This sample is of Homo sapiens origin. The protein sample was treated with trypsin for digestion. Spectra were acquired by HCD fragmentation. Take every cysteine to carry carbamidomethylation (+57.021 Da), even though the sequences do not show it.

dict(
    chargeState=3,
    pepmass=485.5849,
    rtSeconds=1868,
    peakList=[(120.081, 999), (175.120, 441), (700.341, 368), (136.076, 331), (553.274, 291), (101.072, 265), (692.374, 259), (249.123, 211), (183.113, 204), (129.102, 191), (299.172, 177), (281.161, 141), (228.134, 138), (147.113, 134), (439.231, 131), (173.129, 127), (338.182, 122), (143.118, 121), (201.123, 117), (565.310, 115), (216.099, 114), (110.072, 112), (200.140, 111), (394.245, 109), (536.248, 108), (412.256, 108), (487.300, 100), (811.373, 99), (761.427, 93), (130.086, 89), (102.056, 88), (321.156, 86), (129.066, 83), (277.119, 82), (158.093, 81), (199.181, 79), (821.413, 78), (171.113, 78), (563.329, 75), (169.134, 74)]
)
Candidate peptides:
  QVALQSQFNTYR | 0.99
Calculated mass: 1453.7314 Da | Matched intensity: 66% | Backbone bonds with an ion: 8 of 11 | Source protein: Coiled-coil domain-containing protein 40 (CCDC40, Q4G0X9) | Stretches of unproven order: Q1-V2, Q5-Q7
What each peak is:
ion	m/z
a1+	101.07
immonium F	120.08
immonium Y	136.08
int VA-CO	143.12
y1-NH3+	158.09
int VA	171.11
y1+	175.12
a2+	200.14
int QS	216.10
b2+	228.13
b3-H2O+	281.16
b3+	299.17
y2-NH3+	321.16
y2+	338.18
b4-H2O+	394.25
b4+	412.26
y3+	439.23
y4-NH3+	536.25
y4+	553.27
y5+	700.34
y6-NH3+	811.37